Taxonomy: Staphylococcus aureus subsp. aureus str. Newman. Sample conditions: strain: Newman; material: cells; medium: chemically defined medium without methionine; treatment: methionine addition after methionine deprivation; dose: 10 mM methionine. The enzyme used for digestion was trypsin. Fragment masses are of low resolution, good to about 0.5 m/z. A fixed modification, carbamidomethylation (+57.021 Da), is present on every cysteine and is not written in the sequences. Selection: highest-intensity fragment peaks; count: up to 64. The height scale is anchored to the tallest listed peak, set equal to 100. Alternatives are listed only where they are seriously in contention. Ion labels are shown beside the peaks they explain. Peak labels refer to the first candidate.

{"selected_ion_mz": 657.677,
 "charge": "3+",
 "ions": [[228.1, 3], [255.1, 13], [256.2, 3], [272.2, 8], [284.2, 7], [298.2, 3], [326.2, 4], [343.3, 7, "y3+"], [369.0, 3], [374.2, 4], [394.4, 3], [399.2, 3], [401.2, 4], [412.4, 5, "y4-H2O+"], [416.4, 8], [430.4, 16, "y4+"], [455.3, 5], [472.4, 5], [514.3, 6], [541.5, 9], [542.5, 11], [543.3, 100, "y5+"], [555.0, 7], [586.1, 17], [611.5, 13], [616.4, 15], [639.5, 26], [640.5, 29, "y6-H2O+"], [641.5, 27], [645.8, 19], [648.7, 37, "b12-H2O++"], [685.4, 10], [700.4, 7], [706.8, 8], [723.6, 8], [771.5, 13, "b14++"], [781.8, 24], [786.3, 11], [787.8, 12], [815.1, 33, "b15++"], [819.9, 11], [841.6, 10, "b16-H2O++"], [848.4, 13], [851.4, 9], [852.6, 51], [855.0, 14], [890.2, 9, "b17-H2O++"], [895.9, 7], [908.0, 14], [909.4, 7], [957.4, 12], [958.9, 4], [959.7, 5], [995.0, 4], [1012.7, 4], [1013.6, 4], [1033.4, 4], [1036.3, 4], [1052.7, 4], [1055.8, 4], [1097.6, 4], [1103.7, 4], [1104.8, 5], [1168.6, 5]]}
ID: LLEPNYGGINLEDISAPR
Probability: 90%
Other contenders: none
Modified residues: none
Theoretical neutral mass: 1970.0109 Da
Matched intensity: 34%
From protein: NADP-dependent malic enzyme, malate dehydrogenase (maeB, A0A0H3K8Z1)
Position in protein: 122-139
Organism: Staphylococcus aureus
Precursor neutral mass: 1970.009 Da